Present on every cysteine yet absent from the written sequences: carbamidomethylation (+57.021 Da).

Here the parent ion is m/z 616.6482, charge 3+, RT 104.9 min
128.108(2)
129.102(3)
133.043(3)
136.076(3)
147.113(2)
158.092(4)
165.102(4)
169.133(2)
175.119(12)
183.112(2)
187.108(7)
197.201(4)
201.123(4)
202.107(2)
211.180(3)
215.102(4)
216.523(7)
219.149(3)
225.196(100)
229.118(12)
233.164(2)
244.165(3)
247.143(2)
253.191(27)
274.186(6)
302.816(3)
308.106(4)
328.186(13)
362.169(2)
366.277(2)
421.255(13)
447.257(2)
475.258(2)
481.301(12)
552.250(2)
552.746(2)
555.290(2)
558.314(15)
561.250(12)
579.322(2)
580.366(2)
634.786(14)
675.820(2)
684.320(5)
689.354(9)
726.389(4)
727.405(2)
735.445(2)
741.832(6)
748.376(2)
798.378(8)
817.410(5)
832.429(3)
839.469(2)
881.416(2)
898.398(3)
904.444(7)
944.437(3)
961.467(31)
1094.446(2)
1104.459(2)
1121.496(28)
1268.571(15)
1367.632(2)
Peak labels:
| m/z | ion |
|---|---|
| 175.119 | y1 +R |
| 274.186 | y2 +V |
| 421.255 | y3 +F |
| 558.314 | y4 +H |
| 689.354 | y5 +M |
| 817.410 | y6 +Q |
| 904.444 | y7 +S |
| 961.467 | y8 +G |
| 1121.496 | y9 +C |
| 561.250 | y9^2 |
| 1268.571 | y10 +F |
| 634.786 | y10^2 |
| 1367.632 | y11 +V |
| 684.320 | y11^2 |
| 741.832 | y12^2 +D |
| 798.378 | y13^2 +L |
| 253.191 | b2 +[Delta:H(2)C(2)]-LI |
| 366.277 | b3 +L |
| 481.301 | b4 +D |
| 580.366 | b5 +V |
| 158.092 | y1-17 |
| 944.437 | y8-17 |
| 552.250 | y9-18^2 |
| 225.196 | a2 |
| 187.108 | int(DV-28) |
| 201.123 | int(LD-28) |
| 215.102 | int(DV) |
| 219.149 | int(VF-28) |
| 229.118 | int(LD) |
| 247.143 | int(VF) |
| 308.106 | int(FC) |
| 328.186 | int(LDV) |
| 362.169 | int(DVF) |
| 475.258 | int(LDVF) |
| 133.043 | immonium C(cam) |
Top hit: [Delta:H(2)C(2)]-LILDVFCGSQMHFVR
Confidence in the match: 85%
Other contenders: none close
Theoretical neutral mass: 1846.9222 Da | Cleavages seen: 13 of 14 | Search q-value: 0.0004 | Taxon: Mus musculus | Neutral mass: 1846.923 Da | Order taken from the database: L1-I2

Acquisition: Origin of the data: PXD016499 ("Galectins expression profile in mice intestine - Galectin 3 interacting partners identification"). The origin of the sample is Mus musculus. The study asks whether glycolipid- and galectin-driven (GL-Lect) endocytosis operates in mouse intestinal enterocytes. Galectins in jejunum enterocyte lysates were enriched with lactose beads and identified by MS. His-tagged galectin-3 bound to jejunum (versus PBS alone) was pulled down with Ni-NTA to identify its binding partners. Conditions of this sample: strain: C57BL/6; material: jejunum enterocytes. Peptides were generated by digestion with trypsin. These are HCD spectra.